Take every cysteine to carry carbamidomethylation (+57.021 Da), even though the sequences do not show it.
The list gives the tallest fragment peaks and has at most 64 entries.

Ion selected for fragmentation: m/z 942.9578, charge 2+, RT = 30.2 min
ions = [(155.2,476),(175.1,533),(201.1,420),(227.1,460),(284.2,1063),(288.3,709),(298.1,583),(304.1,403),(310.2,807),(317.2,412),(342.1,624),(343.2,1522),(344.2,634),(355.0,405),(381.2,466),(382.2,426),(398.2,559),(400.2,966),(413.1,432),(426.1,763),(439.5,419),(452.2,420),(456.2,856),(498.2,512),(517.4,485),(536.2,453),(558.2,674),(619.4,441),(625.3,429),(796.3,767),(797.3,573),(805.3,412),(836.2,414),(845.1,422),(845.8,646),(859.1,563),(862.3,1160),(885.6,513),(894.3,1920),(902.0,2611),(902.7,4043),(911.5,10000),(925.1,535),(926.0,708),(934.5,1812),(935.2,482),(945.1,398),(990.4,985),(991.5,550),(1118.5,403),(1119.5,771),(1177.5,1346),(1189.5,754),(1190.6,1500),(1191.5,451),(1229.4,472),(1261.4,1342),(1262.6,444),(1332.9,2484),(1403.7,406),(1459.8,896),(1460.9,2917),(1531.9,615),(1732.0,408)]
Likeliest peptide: GPEAAGAAAAQQGGYEIPAR 90%
Modified residues: none | Monoisotopic mass: 1883.9126 Da | Precursor mass error: -6.1 ppm | Backbone bonds with an ion: 13 of 19 | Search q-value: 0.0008 | Precursor neutral mass: 1883.901 Da | Stretches of unproven order: G1-P2, G6-A8, G14-E16, P18-A19
Explained peaks: b2 = 155.2 | y1 = 175.1 | b3 = 284.2 | y3 = 343.2 | b4 = 355.0 | a5 = 398.2 | b5 = 426.1 | y4 = 456.2 | b7-H2O = 536.2 | b8 = 625.3 | y7 = 805.3 | y8 = 862.3 | y9 = 990.4 | y9 isotope = 991.5 | y10 = 1118.5 | b14-H2O = 1119.5 | y11 = 1189.5 | y15 = 1459.8

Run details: The study's record names Homo sapiens and Human coronavirus OC43. Recorded for this sample: strain: HEK293; material: cells. The digesting enzyme was trypsin. Peptides were fragmented with HCD and the spectra were recorded on Orbitrap Fusion Lumos. Fragments were measured at unit resolution, so match them within 0.5 m/z.